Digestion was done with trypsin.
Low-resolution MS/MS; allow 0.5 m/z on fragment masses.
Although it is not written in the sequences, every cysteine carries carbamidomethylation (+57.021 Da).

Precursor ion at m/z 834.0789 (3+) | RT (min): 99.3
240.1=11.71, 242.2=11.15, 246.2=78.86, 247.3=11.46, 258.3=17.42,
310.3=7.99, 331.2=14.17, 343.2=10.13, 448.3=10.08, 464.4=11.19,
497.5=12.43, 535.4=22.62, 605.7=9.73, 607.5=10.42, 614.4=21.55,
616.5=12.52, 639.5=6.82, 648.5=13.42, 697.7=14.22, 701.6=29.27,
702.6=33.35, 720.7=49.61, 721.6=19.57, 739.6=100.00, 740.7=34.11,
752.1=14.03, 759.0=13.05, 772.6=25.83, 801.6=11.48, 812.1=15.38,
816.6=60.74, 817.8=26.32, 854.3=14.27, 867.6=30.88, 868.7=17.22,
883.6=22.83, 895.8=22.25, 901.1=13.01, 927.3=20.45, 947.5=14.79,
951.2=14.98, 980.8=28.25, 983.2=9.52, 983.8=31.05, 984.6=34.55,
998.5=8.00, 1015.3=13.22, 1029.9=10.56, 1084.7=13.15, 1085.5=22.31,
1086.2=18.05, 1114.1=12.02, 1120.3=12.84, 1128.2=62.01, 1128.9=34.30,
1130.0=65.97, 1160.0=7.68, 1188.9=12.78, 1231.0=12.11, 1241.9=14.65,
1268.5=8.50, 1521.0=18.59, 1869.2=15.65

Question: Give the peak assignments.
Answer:
mz,ion
246.2,y(2)
448.3,y(4)
739.6,y(7)
867.6,y(8)
980.8,y(9)
927.3,y(17)(2+)
331.2,b(3)
648.5,b(6)
1521.0,b(14)
1128.2,b(21)(2+)
752.1,b(14)-18(2+)
901.1,b(17)-18(2+)
535.4,y(5) or b(5)
983.8,y(18)(2+) or b(18)(2+)
868.7,y(8) 13C

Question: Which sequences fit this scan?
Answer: {"DKSGFIEEDELGSILKGFSSDAR": "99%"}

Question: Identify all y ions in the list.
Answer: y2, y4, y7, y8, y9 and y17.